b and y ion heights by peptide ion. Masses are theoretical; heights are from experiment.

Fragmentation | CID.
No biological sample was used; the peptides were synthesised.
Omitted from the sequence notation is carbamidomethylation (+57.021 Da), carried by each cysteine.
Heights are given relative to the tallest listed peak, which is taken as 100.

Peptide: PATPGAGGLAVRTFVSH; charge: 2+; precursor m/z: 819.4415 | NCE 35
243.109	3	y2
270.145	3	b3
342.177	2	y3
489.246	2	y4
495.256	3	b6
543.806	1	y10^2+
552.278	2	b7
572.317	1	y11^2+
590.293	3	y5
607.836	3	y12^2+
609.299	2	b8
636.346	4	y13^2+
648.857	2	b14^2+
684.873	100	y14^2+
698.391	6	b15^2+
722.383	3	b9
735.397	37	y15^2+
741.907	12	b16^2+
746.394	9	y6
770.915	7	y16^2+
793.420	5	b10
845.463	6	y7
892.489	4	b11
916.500	8	y8
1029.584	4	y9
1048.590	3	b12
1086.605	6	y10
1143.627	13	y11
1149.637	2	b13
1214.664	4	y12
1271.686	3	y13
1296.706	5	b14
1368.738	14	y14
1395.774	12	b15
1482.806	13	b16

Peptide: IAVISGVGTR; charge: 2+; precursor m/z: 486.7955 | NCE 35
175.119	4	y1
185.128	32	b2
276.167	9	y2
284.197	41	b3
333.188	29	y3
394.735	27	y8^2+
397.281	37	b4
430.253	2	y9^2+
432.257	12	y4
541.334	7	b6
576.310	100	y6
640.403	18	b7
689.394	74	y7
697.424	8	b8
788.462	67	y8
798.472	2	b9
859.500	6	y9

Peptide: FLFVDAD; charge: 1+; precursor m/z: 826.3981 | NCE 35
261.160	7	b2
320.109	2	y3
408.228	41	b3
419.177	7	y4
507.297	26	b4
566.246	34	y5
622.324	45	b5
679.330	4	y6
693.361	100	b6

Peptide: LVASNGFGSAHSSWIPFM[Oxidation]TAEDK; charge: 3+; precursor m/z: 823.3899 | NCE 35
284.197	2	b3
462.219	1	y4
477.715	16	y8^2+
521.259	2	b11^2+
534.258	4	y9^2+
542.293	2	b6
563.267	2	y5
564.775	1	b12^2+
608.291	2	b13^2+
627.297	2	y10^2+
670.813	3	y11^2+
689.362	2	b7
701.331	11	b14^2+
710.303	7	y6
714.329	4	y12^2+
746.383	5	b8
757.873	17	b15^2+
782.859	3	y13^2+
806.399	11	b16^2+
857.371	3	y7
861.893	5	y15^2+
879.934	1	b17^2+
890.404	12	y16^2+
904.452	1	b10
953.451	2	b18^2+
954.424	53	y8
963.938	4	y17^2+
992.449	14	y18^2+
1039.494	3	b20^2+
1049.470	9	y19^2+
1067.508	7	y9
1092.986	21	y20^2+
1104.015	4	b21^2+
1128.543	100	b12
1161.528	3	b22^2+
1178.039	3	y22^2+
1215.575	1	b13
1253.587	3	y10
1401.655	1	b14
1514.739	8	b15

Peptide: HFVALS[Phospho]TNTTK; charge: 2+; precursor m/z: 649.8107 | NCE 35
248.160	3	y2
282.653	2	y5^2+
285.135	100	b2
349.208	5	y3
366.152	41	y6^2+
368.165	1	b6^2+
384.203	29	b3
418.689	4	b7^2+
422.694	3	y7^2+
455.240	16	b4
458.213	6	y8^2+
463.251	2	y4
475.710	7	b8^2+
507.747	3	y9^2+
564.299	25	y5
568.324	36	b5
576.758	7	b10^2+
581.281	18	y10^2+
731.297	16	y6
844.381	7	y7
915.418	27	y8
1014.487	72	y9
1051.461	3	b9
1152.509	10	b10
1161.555	15	y10

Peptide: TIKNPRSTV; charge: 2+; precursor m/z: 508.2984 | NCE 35
215.139	7	b2
229.142	1	b4^2+
343.234	4	b3
355.719	1	b6^2+
401.233	100	y7^2+
449.759	10	b8^2+
457.277	26	b4
462.267	4	y4
559.320	41	y5
673.363	59	y6
710.431	2	b6
801.458	36	y7
898.510	1	b8